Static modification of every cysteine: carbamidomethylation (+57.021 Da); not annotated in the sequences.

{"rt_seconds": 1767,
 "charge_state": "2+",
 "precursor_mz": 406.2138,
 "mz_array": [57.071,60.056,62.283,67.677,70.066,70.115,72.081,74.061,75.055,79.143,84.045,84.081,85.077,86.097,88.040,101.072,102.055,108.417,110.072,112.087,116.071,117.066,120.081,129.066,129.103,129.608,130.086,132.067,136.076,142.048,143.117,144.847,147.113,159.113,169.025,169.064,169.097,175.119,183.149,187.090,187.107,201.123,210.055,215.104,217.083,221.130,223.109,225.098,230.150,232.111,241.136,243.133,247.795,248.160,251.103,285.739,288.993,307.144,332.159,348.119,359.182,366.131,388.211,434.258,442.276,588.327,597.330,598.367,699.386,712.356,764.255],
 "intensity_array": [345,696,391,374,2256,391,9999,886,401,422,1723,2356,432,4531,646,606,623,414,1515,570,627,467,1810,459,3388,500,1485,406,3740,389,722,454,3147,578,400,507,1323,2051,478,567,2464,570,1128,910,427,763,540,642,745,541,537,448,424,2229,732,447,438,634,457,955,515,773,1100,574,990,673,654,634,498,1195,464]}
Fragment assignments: y_1 = 147.113; y_2 = 248.160; y_4 = 434.258; y_5 = 597.330; y_6 = 712.356; b_2 = 215.104; y_1-H2O = 129.103; y_1-NH3 = 130.086; y_2-H2O = 230.150; a_2 = 187.107; int(DYS-H2O) = 348.119; int(DYS) = 366.131; imm V = 72.081; imm T = 74.061; imm K-NH3 = 84.081; imm D = 88.040; imm Y = 136.076
First choice: VDYSVTK
Confidence in the match: 0.98
Modifications: none
Molecular formula: C36H58N8O13
Monoisotopic mass: 810.4123 Da
Precursor mass error: +0.9 ppm
Matched intensity: 47%
Backbone bonds with an ion: 5 of 6
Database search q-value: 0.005
Source protein: Aspartyl/asparaginy/proline hydroxylase domain-containing protein (CELE_K09A9.6, A8WHT8)
Location: 82-88
Organism: Caenorhabditis elegans
Residues the ladder does not order: S4-V5

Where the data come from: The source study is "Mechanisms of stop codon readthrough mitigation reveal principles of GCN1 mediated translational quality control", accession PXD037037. The study's record names Caenorhabditis elegans and Homo sapiens. Proteins were cut into peptides with trypsin. MS/MS on Q Exactive HF, fragmentation by HCD.